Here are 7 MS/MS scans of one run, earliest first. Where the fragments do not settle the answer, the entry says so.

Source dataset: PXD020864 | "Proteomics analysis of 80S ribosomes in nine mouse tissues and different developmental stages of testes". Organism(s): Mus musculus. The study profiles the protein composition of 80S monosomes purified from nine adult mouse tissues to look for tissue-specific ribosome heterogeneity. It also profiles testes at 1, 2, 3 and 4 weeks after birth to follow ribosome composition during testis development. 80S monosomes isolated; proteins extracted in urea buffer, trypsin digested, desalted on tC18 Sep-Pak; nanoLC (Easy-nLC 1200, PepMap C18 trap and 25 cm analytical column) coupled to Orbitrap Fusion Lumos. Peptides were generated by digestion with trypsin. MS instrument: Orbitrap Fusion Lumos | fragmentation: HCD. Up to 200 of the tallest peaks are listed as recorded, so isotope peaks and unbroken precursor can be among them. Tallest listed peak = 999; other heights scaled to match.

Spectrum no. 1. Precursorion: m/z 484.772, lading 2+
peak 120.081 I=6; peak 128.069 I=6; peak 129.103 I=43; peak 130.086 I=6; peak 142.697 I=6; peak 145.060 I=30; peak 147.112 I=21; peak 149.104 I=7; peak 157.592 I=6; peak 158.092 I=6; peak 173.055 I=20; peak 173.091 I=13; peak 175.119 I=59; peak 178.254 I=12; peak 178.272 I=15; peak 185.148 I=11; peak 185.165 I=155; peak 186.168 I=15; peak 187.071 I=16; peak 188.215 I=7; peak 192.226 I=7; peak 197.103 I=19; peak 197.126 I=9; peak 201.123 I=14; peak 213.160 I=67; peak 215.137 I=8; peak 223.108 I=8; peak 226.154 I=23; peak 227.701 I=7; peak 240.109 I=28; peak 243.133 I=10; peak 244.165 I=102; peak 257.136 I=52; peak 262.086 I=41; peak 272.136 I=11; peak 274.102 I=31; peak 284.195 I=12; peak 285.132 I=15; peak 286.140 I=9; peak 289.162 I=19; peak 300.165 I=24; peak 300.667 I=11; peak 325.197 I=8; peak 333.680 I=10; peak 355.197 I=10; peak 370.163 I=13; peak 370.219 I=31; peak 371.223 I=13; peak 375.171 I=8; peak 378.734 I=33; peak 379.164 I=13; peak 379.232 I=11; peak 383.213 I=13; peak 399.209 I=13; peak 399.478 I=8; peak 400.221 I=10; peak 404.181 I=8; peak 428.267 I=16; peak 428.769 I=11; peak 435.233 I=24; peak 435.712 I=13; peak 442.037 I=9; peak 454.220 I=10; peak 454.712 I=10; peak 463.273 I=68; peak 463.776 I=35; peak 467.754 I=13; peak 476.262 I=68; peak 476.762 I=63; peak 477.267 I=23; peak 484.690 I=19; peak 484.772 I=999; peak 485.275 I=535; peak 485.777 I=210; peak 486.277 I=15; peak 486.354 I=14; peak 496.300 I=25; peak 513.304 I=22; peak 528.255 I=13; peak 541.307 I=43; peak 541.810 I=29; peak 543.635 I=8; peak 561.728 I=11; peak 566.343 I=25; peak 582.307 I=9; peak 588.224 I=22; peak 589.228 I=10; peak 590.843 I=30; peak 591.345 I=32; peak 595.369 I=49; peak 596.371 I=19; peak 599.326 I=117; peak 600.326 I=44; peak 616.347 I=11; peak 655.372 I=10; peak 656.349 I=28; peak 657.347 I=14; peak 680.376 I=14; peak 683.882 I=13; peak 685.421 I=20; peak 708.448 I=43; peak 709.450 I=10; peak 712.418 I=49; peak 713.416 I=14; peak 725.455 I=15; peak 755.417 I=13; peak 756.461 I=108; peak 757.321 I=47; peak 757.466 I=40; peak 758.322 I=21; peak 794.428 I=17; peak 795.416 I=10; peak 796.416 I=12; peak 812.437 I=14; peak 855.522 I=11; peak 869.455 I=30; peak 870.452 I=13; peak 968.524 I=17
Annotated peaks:
y1 175.12
y2 289.16
y5 599.33
y5^2+ 300.17
y6 712.42
b2 257.14
b3 370.22
b5 566.34
b6 680.38
b7 794.43
y2-NH3 272.14
y5-NH3 582.31
b2-NH3 240.11
prec-NH3^2+ 476.26
prec^2+ 484.77
y5^2+ isotope 300.67
b3 isotope 371.22
prec-NH3^2+ isotope 476.76
prec-NH3^2+ 2nd isotope 477.27
prec^2+ isotope 485.28
prec^2+ 2nd isotope 485.78
prec^2+ 3rd isotope 486.28
y5 isotope 600.33
y6 isotope 713.42
Proposed peptide: [+43.0058]-GRIPVNNR, 0.80
Observed mass: 967.529 Da

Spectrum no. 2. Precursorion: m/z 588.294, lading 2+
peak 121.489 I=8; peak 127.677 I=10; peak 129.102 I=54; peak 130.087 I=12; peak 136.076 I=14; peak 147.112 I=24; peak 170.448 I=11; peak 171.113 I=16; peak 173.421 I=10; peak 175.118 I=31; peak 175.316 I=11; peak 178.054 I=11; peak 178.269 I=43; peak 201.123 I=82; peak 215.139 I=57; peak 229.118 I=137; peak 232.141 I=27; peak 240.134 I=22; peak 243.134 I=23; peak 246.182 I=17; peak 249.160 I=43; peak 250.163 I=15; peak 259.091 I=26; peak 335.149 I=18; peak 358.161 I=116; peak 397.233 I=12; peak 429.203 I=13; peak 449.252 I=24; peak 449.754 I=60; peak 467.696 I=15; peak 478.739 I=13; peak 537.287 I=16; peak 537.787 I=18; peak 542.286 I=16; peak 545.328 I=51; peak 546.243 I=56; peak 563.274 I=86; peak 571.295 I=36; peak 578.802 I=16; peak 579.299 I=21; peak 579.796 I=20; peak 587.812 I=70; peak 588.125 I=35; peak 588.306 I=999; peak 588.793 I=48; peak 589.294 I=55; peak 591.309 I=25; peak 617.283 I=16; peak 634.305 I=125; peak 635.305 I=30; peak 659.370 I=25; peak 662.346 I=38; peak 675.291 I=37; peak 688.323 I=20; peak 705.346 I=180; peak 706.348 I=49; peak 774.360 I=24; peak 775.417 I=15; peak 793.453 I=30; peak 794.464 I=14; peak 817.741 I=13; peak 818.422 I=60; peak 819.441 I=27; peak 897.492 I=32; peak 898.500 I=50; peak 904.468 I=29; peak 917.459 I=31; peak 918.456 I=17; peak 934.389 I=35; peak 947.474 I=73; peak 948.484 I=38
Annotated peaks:
y1 175.12
y2 335.15
y4 563.27
y5 634.31
y6 705.35
y7 818.42
y8 947.47
b2 229.12
b3 358.16
b5 542.29
y4-NH3 546.24
y5-NH3 617.28
y6-NH3 688.32
a2 201.12
prec-H2O^2+ 579.30
int(EI-CO) 215.14
int(EI) 243.13
int(EE) 259.09
prec-H2O^2+ isotope 579.80
y5 isotope 635.31
y6 isotope 706.35
y8 isotope 948.48
Proposed peptide: VEEIAAGK[+43.0058]C[+57.0215]R, 0.90
Modifications: carbamylation on K8 and carbamidomethylation on C9
Share of listed intensity explained: 36%
Cleavages seen: 7 of 9
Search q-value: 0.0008
Observed mass: 1174.573 Da

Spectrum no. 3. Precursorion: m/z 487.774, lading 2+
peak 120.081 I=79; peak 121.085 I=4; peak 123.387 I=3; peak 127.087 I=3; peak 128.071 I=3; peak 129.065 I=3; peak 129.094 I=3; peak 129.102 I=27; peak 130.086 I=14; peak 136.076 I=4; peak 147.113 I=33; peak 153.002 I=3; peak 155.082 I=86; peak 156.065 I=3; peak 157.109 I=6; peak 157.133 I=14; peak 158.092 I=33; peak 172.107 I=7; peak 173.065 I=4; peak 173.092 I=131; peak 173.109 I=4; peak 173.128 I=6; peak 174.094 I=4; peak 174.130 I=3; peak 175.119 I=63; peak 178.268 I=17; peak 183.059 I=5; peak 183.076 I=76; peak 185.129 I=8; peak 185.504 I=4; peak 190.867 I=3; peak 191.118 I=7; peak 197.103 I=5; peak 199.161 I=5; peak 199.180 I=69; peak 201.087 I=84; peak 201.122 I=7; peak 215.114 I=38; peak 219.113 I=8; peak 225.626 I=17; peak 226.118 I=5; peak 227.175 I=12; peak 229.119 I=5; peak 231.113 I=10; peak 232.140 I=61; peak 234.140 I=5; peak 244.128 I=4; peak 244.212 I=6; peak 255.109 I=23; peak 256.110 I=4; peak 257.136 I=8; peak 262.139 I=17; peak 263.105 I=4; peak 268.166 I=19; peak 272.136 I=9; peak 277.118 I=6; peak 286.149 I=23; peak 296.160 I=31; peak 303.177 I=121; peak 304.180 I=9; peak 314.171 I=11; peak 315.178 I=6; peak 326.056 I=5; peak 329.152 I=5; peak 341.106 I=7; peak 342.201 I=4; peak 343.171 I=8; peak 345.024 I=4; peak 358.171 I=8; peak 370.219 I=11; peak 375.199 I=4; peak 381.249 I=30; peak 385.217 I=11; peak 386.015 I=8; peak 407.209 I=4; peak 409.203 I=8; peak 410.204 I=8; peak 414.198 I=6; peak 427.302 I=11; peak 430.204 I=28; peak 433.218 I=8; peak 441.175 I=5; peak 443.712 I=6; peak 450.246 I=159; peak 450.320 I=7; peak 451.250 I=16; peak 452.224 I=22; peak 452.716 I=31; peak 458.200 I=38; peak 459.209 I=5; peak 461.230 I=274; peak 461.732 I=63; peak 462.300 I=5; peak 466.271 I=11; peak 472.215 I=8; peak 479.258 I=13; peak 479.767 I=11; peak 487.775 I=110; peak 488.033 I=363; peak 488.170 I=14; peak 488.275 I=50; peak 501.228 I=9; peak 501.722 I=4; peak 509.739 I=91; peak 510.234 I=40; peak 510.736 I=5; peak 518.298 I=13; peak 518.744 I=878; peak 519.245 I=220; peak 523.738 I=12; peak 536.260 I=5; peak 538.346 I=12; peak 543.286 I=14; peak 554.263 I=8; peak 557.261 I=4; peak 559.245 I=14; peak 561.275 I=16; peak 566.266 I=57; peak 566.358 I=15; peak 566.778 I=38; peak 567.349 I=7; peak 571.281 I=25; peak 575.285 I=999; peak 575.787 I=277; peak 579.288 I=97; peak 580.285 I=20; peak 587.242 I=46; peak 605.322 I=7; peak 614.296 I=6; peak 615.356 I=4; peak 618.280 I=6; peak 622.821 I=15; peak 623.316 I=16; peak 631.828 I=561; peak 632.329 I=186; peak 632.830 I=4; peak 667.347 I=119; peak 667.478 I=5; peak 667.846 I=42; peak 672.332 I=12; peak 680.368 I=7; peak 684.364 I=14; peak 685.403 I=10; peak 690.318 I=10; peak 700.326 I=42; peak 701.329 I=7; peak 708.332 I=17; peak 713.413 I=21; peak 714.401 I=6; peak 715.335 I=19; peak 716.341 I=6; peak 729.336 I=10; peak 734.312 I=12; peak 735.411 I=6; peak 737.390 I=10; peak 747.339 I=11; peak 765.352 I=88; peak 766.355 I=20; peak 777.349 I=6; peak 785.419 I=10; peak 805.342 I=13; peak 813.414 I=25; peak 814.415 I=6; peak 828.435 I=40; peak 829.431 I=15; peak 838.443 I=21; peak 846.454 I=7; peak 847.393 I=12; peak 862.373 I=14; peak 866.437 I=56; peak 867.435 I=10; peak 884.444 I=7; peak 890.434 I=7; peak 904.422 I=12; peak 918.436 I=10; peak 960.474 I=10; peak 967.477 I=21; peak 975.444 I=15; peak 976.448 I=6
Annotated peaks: none
Proposed peptide: no reliable match
Observed mass: 973.533 Da

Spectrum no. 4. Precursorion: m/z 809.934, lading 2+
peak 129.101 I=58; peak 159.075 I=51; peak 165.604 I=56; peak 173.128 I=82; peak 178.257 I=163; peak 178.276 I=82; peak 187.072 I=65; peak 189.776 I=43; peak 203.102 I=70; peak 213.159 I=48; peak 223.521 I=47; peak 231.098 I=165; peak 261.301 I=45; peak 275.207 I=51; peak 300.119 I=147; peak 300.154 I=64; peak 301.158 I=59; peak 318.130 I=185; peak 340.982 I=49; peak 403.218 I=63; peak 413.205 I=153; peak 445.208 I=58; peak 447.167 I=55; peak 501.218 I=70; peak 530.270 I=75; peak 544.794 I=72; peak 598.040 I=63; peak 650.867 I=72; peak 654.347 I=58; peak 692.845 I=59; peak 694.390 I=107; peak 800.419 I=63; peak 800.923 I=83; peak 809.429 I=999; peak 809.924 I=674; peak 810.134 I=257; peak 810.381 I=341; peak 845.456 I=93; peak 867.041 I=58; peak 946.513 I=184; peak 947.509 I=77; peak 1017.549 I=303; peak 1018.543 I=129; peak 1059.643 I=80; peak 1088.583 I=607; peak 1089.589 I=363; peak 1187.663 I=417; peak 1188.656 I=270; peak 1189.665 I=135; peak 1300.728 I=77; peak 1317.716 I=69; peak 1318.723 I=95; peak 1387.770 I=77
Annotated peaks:
y6 845.46
y7 946.51
y8 1017.55
y9 1088.58
y9^2+ 544.79
y10 1187.66
y11 1300.73
y11^2+ 650.87
y12 1387.77
y12^2+ 694.39
b2 231.10
b3 318.13
b3-H2O 300.12
b4-H2O 413.21
b7-H2O 654.35
a2 203.10
prec-H2O^2+ 800.42
prec-NH3^2+ 800.92
prec^2+ 809.43
int(IV) 213.16
prec^2+ isotope 809.92
y7 isotope 947.51
y9 isotope 1089.59
y10 isotope 1188.66
y10 2nd isotope 1189.67
Proposed peptide: TESIVAATQWVKER isolated at M+1, 0.99
Modifications: none
Share of listed intensity explained: 70%
Cleavages seen: 7 of 13
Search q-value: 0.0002
Observed mass: 1617.853 Da (M+1 peak)

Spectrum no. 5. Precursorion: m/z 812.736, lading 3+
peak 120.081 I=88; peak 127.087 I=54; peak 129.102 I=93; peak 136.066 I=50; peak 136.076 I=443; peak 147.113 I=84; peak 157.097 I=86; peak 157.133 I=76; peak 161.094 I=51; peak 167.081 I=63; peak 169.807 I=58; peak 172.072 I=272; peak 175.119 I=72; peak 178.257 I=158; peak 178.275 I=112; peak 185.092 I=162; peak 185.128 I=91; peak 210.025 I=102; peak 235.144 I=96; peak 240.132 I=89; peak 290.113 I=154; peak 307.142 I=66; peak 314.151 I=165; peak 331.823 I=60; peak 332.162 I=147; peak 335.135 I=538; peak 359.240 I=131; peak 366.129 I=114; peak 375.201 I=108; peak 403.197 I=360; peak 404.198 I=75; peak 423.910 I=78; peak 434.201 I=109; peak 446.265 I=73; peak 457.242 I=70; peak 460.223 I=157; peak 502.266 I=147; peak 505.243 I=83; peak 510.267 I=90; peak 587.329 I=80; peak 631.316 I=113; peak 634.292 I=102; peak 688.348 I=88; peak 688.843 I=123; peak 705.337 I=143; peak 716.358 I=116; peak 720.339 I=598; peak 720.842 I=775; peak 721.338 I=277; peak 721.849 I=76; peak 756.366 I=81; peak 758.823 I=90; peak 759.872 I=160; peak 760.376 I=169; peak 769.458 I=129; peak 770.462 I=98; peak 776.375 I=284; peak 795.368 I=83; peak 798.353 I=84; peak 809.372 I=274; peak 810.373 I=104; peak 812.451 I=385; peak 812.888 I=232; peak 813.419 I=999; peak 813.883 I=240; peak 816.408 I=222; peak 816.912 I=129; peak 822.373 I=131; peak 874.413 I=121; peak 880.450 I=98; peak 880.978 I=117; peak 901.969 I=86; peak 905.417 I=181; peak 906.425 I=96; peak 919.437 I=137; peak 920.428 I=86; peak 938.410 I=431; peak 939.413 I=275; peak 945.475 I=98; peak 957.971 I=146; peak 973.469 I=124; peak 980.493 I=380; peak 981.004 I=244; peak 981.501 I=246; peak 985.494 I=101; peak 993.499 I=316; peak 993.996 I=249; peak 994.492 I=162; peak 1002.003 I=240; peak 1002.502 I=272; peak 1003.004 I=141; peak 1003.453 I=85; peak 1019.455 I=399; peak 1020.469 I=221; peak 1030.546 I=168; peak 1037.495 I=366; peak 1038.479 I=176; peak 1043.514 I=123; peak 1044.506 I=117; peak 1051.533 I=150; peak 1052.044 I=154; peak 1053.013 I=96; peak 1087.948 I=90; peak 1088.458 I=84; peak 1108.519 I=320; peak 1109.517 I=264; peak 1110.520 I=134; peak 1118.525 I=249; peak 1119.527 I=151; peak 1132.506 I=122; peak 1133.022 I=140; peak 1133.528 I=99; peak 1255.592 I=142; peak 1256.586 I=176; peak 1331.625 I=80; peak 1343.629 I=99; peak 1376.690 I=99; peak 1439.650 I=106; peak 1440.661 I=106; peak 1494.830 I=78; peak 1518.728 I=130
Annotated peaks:
y1 175.12
y3 359.24
y6 705.34
y7 776.38
y8 905.42
y9 1019.46
y10 1118.53
y13^2+ 716.36
y14 1518.73
y14^2+ 759.87
y15^2+ 816.41
y18^2+ 1002.00
y19^2+ 1051.53
b2 172.07
b3 335.14
b4 434.20
b5 505.24
b6 634.29
b7^2+ 403.20
b17^2+ 901.97
y4-NH3 457.24
y17-NH3^2+ 957.97
y18-NH3^2+ 993.50
b18-NH3^2+ 973.47
a3 307.14
imm Y 136.08
y14^2+ isotope 760.38
y15^2+ isotope 816.91
y8 isotope 906.43
y18-NH3^2+ isotope 994.00
y18-NH3^2+ 2nd isotope 994.49
y18^2+ isotope 1002.50
y18^2+ 2nd isotope 1003.00
y10 isotope 1119.53
Proposed peptide: GNYVAEK[+43.0058]ISGQKVNEAAC[+57.0215]DIAR, 0.90
Modifications: carbamylation on K7 and carbamidomethylation on C18
Share of listed intensity explained: 32%
Cleavages seen: 16 of 21
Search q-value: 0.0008
Observed mass: 2435.186 Da

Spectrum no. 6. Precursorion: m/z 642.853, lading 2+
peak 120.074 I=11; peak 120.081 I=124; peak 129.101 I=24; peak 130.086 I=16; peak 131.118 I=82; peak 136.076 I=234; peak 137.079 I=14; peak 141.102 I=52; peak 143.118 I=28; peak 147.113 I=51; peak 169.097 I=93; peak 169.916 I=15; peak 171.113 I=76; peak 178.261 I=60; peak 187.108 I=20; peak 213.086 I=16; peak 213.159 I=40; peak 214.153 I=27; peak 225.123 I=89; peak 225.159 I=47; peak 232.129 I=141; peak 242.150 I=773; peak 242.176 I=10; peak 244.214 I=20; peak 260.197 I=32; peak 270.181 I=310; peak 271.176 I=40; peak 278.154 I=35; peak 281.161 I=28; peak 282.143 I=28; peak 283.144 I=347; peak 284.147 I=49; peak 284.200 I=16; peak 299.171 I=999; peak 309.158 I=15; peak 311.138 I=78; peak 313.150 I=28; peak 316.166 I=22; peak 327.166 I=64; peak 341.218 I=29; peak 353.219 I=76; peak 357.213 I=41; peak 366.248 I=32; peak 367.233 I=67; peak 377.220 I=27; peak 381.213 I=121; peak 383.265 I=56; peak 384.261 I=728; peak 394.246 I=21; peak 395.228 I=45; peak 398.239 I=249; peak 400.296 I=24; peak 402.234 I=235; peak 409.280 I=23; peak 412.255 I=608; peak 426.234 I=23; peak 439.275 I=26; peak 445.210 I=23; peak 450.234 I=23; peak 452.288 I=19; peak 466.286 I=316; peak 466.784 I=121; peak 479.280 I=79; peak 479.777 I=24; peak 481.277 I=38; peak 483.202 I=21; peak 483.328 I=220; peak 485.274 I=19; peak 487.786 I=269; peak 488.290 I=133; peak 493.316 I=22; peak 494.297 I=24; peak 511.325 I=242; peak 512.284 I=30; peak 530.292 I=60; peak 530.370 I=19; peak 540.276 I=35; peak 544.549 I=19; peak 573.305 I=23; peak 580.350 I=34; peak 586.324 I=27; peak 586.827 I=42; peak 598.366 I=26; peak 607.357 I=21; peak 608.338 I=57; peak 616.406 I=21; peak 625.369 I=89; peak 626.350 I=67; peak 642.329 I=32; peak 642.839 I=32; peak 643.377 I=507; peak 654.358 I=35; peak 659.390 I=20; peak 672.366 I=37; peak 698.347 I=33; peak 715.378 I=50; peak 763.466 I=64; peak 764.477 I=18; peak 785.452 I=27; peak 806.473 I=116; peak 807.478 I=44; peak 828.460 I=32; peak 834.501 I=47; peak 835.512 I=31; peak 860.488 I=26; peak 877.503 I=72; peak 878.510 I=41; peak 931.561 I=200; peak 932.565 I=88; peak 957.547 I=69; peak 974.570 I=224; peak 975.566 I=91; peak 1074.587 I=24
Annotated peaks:
y1 147.11
y2 260.20
y4 530.37
y6 806.47
y7 877.50
y8 974.57
y8^2+ 487.79
b2 311.14
y1-H2O 129.10
y1-NH3 130.09
y6-NH3^2+ 395.23
y7-NH3 860.49
y8-NH3 957.55
y8-NH3^2+ 479.28
a2 283.14
imm F 120.08
imm Y 136.08
imm Y isotope 137.08
a2 isotope 284.15
y8-NH3^2+ isotope 479.78
y8^2+ isotope 488.29
y6 isotope 807.48
y7 isotope 878.51
y8 isotope 975.57
Proposed peptide: YFPAFEK[+43.0058]VLK, 0.75
Observed mass: 1283.691 Da

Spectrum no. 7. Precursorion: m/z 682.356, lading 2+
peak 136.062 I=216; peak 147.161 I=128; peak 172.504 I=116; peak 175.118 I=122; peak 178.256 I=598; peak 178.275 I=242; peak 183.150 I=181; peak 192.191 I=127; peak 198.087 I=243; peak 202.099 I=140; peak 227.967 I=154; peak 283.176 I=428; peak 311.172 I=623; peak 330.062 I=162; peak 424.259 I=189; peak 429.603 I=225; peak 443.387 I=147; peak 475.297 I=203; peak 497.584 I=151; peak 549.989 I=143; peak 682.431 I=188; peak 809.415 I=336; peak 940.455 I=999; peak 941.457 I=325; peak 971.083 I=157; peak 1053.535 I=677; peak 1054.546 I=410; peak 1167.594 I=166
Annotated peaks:
y1 175.12
y6 809.42
y7 940.46
y8 1053.54
b2 198.09
b3 311.17
b4 424.26
a3 283.18
y7 isotope 941.46
y8 isotope 1054.55
Proposed peptide: [+43.0058]-GPILMELQTYR, 0.85
Modifications: carbamylation on the N-terminus
Share of listed intensity explained: 56%
Cleavages seen: 5 of 10
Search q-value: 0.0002
Observed mass: 1362.697 Da